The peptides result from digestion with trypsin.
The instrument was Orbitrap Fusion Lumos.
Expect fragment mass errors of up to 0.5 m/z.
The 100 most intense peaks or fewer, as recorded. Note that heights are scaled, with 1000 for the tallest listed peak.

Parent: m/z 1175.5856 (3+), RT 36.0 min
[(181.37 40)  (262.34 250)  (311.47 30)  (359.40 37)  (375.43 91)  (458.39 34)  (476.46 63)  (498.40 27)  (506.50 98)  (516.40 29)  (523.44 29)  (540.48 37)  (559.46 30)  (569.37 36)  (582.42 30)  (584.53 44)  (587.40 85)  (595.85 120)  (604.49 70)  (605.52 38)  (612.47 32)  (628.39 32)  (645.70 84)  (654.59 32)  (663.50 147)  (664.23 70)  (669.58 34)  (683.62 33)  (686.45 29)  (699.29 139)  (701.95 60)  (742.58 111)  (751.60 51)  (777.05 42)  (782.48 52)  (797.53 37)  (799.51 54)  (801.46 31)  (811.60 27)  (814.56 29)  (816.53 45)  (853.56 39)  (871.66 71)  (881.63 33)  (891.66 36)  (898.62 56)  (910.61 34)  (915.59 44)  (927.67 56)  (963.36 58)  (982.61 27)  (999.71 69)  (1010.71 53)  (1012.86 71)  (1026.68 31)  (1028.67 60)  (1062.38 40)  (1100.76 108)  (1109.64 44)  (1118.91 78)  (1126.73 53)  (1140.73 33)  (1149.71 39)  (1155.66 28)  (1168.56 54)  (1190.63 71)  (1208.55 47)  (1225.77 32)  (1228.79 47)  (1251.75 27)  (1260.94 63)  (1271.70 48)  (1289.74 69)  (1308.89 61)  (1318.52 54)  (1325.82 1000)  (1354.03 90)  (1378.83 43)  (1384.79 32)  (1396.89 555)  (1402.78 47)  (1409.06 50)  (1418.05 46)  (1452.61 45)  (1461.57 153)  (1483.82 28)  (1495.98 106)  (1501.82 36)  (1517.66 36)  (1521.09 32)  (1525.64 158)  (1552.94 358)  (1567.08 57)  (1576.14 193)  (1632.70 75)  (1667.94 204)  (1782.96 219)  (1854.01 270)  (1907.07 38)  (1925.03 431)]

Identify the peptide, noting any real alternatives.
- NM(ox)ITGASQADNAVLVVAADDGVAPQTQEHVFLAR (0.99)

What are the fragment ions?
1325.82 -> y11, 1396.89 -> y12, 1925.03 -> y18, 1552.94 -> y14, 1854.01 -> y17, 262.34 -> b2, 1782.96 -> y16, 1667.94 -> y15, 1576.14 -> y31²⁺, 1525.64 -> y30²⁺, 1461.57 -> y28²⁺, 663.50 -> y11²⁺ or a7, 699.29 -> y12²⁺, 595.85 -> b12²⁺, 742.58 -> y6, 1100.76 -> y9, 1495.98 -> y13, 506.50 -> y4, 375.43 -> b3, 1354.03 -> y26²⁺, 587.40 -> b6-NH3 or y5-H2O, 645.70 -> b13²⁺, 1118.91 -> y21²⁺, 1632.70 -> y32²⁺, 1190.63 -> b12, 1012.86 -> y19²⁺, 871.66 -> y7, 604.49 -> b6, 1289.74 -> b13, 999.71 -> y8, 1260.94 -> y24²⁺, 476.46 -> b4, 963.36 -> y18²⁺, 927.67 -> y17²⁺, 1271.70 -> b13-H2O, 1228.79 -> y10, 1402.78 -> b14, 1418.05 -> y27²⁺, 1378.83 -> y12-H2O, 777.05 -> y14²⁺, 1062.38 -> y20²⁺, 853.56 -> y7-H2O, 1907.07 -> y18-H2O, 359.40 -> y3, 1501.82 -> b15, 458.39 -> b4-H2O, 1384.79 -> b14-H2O, 801.46 -> b8-H2O, 516.40 -> b5-NH3, 1483.82 -> b15-H2O, 982.61 -> y8-NH3

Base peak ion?
mz=1325.82; ion=y11; description=the last 11 residues (PQTQEHVFLAR), charge 1+

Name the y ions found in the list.
y3, y4, y6, y7, y8, y9, y10, y11, y12, y13, y14, y15, y16, y17, y18, y19, y20, y21, y24, y26, y27, y28, y30, y31 and y32.

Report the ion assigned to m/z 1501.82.
At m/z 1501.82: b15, corresponding to the first 15 residues (NMITGASQADNAVLV), charge 1+.